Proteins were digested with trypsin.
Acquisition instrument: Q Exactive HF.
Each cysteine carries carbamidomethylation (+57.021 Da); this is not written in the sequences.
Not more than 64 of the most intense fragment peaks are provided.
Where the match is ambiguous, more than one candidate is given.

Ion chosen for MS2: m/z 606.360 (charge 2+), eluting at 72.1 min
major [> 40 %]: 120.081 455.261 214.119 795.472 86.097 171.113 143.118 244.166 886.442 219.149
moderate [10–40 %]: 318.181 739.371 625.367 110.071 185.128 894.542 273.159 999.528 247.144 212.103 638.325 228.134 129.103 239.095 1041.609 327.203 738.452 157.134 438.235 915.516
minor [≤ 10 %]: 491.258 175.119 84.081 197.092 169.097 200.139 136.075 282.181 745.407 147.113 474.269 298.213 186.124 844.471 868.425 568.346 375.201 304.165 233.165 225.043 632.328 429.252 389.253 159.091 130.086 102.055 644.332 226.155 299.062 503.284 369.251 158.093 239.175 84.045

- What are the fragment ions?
  84.08: Imm-K-NH3 | 86.10: Imm-L/I | 120.08: Imm-F | 129.10: y1-H2O | 130.09: y1-NH3 | 143.12: a2 | 147.11: y1 | 171.11: b2 | 212.10: int(PN) | 219.15: int(VF-CO) | 226.16: y2-H2O | 228.13: int(GIG) | 244.17: y2 | 247.14: int(VF) | 304.17: int(FVG) | 318.18: b3 | 438.24: y4-NH3 | 455.26: y4 | 474.27: b5 | 568.35: y5 | 625.37: y6 | 738.45: y7 | 795.47: y8 | 894.54: y9 | 1041.61: y10

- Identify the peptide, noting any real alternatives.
  #1 AVFVGIGLPNPK: 99%
Likely interfering peptide: VNIFTFTQSR, charge 2, m/z 606.82; its peaks: 175.12: y1 | 214.12: b2 | 327.20: b3 | 491.26: y4 | 638.33: y5 | 739.37: y6 | 886.44: y7 | 999.53: y8